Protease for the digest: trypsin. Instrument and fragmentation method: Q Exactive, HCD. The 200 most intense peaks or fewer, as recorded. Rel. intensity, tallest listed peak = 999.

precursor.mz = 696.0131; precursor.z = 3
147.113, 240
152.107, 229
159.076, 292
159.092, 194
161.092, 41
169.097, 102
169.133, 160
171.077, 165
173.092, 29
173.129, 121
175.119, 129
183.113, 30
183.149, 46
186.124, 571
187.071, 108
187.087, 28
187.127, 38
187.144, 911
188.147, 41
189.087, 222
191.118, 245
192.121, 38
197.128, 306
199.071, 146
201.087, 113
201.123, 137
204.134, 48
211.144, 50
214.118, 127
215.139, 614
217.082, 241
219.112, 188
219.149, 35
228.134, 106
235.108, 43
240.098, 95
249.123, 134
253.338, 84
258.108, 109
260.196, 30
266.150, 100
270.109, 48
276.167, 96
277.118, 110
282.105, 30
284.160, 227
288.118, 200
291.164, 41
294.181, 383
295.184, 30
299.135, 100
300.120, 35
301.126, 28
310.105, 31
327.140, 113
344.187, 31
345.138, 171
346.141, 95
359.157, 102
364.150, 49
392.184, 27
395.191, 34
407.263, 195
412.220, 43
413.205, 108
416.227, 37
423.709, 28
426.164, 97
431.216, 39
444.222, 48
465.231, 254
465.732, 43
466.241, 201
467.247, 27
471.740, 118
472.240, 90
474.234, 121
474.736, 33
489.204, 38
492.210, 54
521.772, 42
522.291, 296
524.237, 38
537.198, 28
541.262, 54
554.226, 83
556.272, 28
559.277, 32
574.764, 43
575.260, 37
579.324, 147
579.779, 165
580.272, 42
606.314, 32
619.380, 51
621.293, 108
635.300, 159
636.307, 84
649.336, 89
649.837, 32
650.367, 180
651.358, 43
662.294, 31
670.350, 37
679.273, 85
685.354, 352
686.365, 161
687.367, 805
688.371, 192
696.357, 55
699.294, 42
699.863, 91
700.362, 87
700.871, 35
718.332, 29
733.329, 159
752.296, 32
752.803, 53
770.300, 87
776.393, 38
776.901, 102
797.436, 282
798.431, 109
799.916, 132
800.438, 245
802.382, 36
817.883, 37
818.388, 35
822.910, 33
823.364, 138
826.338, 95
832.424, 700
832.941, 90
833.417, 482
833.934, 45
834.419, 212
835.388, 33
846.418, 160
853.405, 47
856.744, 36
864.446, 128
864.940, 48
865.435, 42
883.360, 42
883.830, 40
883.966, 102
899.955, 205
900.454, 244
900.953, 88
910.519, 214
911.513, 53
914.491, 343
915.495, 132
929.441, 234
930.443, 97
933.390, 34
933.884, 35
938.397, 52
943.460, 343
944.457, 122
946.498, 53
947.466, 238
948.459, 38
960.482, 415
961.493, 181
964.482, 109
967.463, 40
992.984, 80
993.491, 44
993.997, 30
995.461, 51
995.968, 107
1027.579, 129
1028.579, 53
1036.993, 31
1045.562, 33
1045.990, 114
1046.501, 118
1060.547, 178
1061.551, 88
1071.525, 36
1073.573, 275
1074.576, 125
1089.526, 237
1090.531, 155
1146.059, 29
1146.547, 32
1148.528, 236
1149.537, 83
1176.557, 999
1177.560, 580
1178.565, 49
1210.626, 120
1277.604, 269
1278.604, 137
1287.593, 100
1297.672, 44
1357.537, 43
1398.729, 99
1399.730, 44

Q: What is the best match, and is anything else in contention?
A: TGEAESITSHYLFALGAYR - 0.99

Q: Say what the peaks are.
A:
b_2: 159.076
y_1: 175.119
b_3-H2O: 270.109
b_3: 288.118
b_4: 359.157
y_4: 466.241
y_4 iso1: 467.247
y_5: 579.324
y_11++: 649.336
y_11++ iso1: 649.837
y_6: 650.367
y_12++: 699.863
y_12++ iso1: 700.362
y_7: 797.436
y_14++: 799.916
y_15++: 864.446
y_16++: 899.955
y_16++ iso1: 900.454
y_16++ iso2: 900.953
y_8: 910.519
b_18-H2O++: 947.466
y_17++: 964.482
y_18++: 992.984
y_18++ iso1: 993.491
y_18++ iso2: 993.997
b_10-H2O: 995.461
y_9: 1073.573
y_9 iso1: 1074.576
y_10: 1210.626
y_11: 1297.672
y_12: 1398.729
y_12 iso1: 1399.730